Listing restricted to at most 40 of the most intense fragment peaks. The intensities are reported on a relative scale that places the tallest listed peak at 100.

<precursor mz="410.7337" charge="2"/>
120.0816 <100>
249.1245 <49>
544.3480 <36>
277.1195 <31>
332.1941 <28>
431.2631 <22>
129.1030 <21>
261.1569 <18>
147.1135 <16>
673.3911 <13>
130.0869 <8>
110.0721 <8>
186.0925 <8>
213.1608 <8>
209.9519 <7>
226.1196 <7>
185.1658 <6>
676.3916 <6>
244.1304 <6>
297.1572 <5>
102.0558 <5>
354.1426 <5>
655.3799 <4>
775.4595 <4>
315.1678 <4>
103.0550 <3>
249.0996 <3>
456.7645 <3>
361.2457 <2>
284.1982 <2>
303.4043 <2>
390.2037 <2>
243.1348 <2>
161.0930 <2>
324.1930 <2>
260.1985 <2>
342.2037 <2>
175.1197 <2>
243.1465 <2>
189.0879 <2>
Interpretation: FEIVANK (high)
Calculated monoisotopic mass: 819.4491 Da; Explained intensity: 85%; Bond coverage: 6 of 6; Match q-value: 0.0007; From protein: RH49330p (Sccpdh2, Q9VG81); Position in protein: 425-431; Observed mass: 819.453 Da
Assigned peaks:
120.08 immonium F
249.12 a2
544.35 y5
277.12 b2
332.19 y3
431.26 y4
129.10 y1-H2O
261.16 y2
147.11 y1
673.39 y6
130.09 y1-NH3
213.16 IV internal
185.17 IV-CO internal
244.13 y2-NH3
102.06 immonium E
655.38 y6-H2O
315.17 y3-NH3
284.20 IVA internal
390.20 b3
243.13 EI internal
324.19 EIV-H2O internal
342.20 EIV internal
243.15 y2-H2O

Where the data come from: Origin (species): Drosophila melanogaster. The digesting enzyme was trypsin. Fragmentation mode: HCD.